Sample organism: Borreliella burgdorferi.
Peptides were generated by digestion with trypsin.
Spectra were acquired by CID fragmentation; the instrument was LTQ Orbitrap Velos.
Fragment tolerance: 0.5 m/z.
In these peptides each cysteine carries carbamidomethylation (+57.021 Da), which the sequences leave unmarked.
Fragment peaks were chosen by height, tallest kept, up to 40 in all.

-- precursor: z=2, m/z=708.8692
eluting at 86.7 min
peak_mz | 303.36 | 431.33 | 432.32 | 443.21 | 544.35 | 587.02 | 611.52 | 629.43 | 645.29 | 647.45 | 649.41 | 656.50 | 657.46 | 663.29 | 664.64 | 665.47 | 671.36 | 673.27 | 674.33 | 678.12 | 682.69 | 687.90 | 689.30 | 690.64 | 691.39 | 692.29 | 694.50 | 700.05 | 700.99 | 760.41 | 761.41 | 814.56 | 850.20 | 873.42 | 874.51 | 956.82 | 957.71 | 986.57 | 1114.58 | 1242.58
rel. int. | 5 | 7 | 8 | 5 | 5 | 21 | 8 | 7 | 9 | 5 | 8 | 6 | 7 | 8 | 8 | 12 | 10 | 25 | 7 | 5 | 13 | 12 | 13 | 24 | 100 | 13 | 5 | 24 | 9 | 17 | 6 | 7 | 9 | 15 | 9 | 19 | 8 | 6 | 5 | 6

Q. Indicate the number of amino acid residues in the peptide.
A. 12 residues long.

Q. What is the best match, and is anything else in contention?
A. IMWILDNVEGAR, probability 99%

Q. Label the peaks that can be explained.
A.
* 700.05 = p-18^2
* 587.02 = y10^2
* 760.41 = y7
* 873.42 = y8
* 645.29 = y6
* 874.51 = y8 13C
* 432.32 = y4
* 657.46 = b5
* 629.43 = a5
* 431.33 = b3
* 986.57 = y9
* 761.41 = y7 13C
* 1242.58 = b11
* 1114.58 = b9
* 303.36 = y3
* 544.35 = b4

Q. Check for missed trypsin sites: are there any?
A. No missed cleavages.

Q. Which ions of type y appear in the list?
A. y3, y4, y6, y7, y8, y9 and y10.

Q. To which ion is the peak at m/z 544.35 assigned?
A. You are looking at b4 at m/z 544.35, which corresponds to the first 4 residues (IMWI), charge 1+.